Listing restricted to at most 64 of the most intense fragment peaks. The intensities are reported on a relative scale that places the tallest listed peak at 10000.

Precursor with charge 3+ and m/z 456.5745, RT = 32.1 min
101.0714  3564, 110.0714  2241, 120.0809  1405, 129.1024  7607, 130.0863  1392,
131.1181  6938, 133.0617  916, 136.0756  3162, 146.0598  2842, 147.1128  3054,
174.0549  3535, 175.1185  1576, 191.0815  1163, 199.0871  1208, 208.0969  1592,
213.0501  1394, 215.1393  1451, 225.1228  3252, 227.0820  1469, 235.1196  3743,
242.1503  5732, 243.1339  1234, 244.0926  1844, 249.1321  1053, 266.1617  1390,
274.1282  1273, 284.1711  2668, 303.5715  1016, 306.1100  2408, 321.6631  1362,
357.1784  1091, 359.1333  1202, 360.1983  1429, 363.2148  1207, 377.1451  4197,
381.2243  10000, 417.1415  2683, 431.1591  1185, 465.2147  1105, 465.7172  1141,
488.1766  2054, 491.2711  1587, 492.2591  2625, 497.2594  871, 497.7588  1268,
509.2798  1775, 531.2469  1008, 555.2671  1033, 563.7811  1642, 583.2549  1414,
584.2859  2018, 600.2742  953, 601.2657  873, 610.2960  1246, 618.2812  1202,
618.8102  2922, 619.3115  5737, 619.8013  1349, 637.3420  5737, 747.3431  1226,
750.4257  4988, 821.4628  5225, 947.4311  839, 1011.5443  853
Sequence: LQDW[+3.9949]ALQQPHK 90%
Formula: C61H94N18O18
Calculated monoisotopic mass: 1366.6993 Da
Cleavages seen: 9 of 10
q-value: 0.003
Protein: Guanidinoacetate N-methyltransferase (GAMT, Q2TBQ3)
Protein's organism: Bos taurus
Annotation:
381.22	y_3
129.10	y_1-H2O
637.34	y_5
242.15	b_2
821.46	y_7
750.43	y_6
377.15	internal DW[+3.9949]A
235.12	internal PH
101.07	Q immonium
225.12	b_2-NH3
147.11	y_1
618.81	y_10-H2O²⁺
284.17	y_2
492.26	y_4-NH3
306.11	internal DW[+3.9949]
110.07	H immonium
244.09	internal QD
509.28	y_4
563.78	y_9²⁺
491.27	y_4-H2O
130.09	y_1-NH3
266.16	y_2-H2O
497.76	y_8-NH3²⁺
363.21	y_3-H2O
618.28	b_5
357.18	b_3
555.27	y_9-NH3²⁺
600.27	b_5-H2O
601.27	b_5-NH3
1011.54	y_8

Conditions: The analysed material came from Bos taurus. Enzyme used for proteolysis: trypsin. The instrument in this experiment was Q Exactive HF.